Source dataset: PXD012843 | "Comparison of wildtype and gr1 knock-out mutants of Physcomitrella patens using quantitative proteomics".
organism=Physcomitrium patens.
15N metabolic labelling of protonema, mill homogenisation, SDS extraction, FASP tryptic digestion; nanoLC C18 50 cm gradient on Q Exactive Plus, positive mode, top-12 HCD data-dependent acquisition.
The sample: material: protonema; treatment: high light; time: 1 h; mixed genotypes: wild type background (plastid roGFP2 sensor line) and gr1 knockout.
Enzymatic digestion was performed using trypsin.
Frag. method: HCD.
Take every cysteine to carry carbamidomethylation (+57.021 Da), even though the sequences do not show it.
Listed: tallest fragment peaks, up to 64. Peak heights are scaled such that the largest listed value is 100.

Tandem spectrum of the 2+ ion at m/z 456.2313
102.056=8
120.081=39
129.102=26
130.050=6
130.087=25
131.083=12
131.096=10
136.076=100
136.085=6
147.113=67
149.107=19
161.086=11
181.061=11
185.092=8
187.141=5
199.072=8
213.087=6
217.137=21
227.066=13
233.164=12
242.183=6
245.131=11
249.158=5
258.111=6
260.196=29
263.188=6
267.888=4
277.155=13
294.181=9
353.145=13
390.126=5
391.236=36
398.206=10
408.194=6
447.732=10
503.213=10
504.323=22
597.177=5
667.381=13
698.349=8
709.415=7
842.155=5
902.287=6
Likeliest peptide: EDYLMLK
Conf.: toss-up
Runners-up: EDYLMIK, toss-up
Leucine and isoleucine cannot be told apart here.
Measured neutral mass: 910.448 Da
Identified fragments for the first candidate: 102.056 = a1; 129.102 = y1-H2O; 130.087 = y1-NH3; 136.076 = Imm-Y; 147.113 = y1; 217.137 = internal LM-CO; 227.066 = b2-H2O; 245.131 = internal LM; 249.158 = internal YL-CO; 260.196 = y2; 277.155 = internal YL; 390.126 = b3-H2O; 391.236 = y3; 408.194 = internal YLM; 503.213 = b4-H2O; 504.323 = y4; 667.381 = y5